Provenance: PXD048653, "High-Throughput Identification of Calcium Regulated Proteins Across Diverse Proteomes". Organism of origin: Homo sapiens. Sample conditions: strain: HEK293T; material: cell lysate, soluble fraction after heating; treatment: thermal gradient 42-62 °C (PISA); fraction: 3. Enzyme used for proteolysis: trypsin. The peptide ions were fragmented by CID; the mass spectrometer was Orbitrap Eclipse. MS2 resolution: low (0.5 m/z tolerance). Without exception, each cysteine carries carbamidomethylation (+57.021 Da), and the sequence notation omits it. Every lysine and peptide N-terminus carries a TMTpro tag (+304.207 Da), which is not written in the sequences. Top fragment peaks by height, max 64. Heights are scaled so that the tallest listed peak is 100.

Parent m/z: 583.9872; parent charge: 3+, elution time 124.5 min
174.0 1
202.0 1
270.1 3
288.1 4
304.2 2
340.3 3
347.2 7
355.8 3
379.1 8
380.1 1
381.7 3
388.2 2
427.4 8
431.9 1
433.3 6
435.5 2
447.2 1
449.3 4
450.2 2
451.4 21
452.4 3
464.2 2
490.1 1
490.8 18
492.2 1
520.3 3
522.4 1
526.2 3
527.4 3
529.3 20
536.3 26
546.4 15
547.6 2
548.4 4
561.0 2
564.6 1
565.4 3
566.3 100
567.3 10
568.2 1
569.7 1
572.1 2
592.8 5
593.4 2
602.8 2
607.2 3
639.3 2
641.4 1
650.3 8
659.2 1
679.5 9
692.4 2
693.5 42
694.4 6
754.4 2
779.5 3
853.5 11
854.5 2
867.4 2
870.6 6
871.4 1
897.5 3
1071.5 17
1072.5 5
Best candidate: QLFCW(+31.99)IDK (uncertain); else QLFCW(+31.99)LDK (uncertain)
Peaks accounted for for the leading candidate: 451.4 y1, 566.3 y2, 679.5 y3, 340.3 y3 2+, 897.5 y4, 449.3 y4 2+, 546.4 b2, 693.5 b3, 853.5 b4, 427.4 b4 2+, 1071.5 b5, 536.3 b5 2+, 592.8 b6 2+, 548.4 y2-H2O, 529.3 y5 2+ or b2-NH3, 452.4 y1 M+1, 547.6 b2 M+1, 567.3 y2 M+1, 694.4 b3 M+1, 854.5 b4 M+1, 1072.5 b5 M+1